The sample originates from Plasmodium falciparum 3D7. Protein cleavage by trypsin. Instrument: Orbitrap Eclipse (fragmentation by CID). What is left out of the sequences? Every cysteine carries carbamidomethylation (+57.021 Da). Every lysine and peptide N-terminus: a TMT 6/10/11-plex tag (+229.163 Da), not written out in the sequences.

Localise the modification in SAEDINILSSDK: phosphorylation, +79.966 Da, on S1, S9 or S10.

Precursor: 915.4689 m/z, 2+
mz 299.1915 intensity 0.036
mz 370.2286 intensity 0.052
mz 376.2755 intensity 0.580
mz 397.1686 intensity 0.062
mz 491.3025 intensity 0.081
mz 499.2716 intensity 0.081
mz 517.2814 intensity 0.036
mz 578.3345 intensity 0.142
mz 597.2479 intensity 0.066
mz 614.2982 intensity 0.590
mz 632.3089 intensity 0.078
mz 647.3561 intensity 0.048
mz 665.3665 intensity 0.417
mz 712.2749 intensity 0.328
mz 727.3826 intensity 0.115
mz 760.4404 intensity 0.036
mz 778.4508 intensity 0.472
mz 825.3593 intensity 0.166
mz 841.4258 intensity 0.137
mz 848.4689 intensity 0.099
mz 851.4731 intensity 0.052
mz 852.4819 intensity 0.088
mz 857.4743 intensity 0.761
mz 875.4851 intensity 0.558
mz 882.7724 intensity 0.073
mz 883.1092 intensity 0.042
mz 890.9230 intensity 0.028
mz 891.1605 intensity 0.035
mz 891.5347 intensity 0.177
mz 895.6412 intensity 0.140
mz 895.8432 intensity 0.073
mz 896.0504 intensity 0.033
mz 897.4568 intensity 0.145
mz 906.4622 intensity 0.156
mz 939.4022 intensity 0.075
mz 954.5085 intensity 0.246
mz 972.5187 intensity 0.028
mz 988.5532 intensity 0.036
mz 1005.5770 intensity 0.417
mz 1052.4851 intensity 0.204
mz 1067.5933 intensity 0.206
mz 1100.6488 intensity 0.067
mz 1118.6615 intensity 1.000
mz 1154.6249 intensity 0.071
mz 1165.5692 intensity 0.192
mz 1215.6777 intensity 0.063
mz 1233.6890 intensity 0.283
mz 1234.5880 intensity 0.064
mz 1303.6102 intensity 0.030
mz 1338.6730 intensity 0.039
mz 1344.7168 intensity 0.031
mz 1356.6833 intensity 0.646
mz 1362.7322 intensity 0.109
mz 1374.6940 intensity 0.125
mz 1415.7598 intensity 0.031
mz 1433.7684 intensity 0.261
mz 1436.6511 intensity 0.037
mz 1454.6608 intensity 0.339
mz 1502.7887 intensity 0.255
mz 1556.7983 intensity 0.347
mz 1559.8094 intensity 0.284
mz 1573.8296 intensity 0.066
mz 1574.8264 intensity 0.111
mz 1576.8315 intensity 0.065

S1 carries the modification: S(ph)AEDINILSSDK. A fit to y4 at 665.3665, y5 at 778.4508 and y8 at 1118.6615 is obtained with S1 and not with S9. The fragment evidence, y4 at 665.3665, y5 at 778.4508 and y8 at 1118.6615, agrees with S1 but not with S10.

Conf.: 0.99
Annotation: {"376.2755": "y1", "491.3025": "y2", "578.3345": "y3", "665.3665": "y4", "778.4508": "y5", "891.5347": "y6", "1005.5770": "y7", "1118.6615": "y8", "1233.6890": "y9", "1362.7322": "y10", "1433.7684": "y11", "397.1686": "b1", "597.2479": "b3", "712.2749": "b4", "825.3593": "b5", "939.4022": "b6", "1052.4851": "b7", "1165.5692": "b8", "1454.6608": "b11", "647.3561": "y4-H2O", "760.4404": "y5-H2O", "988.5532": "y7-NH3", "1100.6488": "y8-H2O", "1215.6777": "y9-H2O", "1344.7168": "y10-H2O", "1415.7598": "y11-H2O", "370.2286": "b2-H3PO4", "499.2716": "b3-H3PO4", "614.2982": "b4-H3PO4", "727.3826": "b5-H3PO4", "841.4258": "b6-H3PO4", "954.5085": "b7-H3PO4", "1067.5933": "b8-H3PO4", "1154.6249": "b9-H3PO4", "1234.5880": "b9-H2O", "1356.6833": "b11-H3PO4", "1436.6511": "b11-H2O", "906.4622": "p-H2O(2+)"}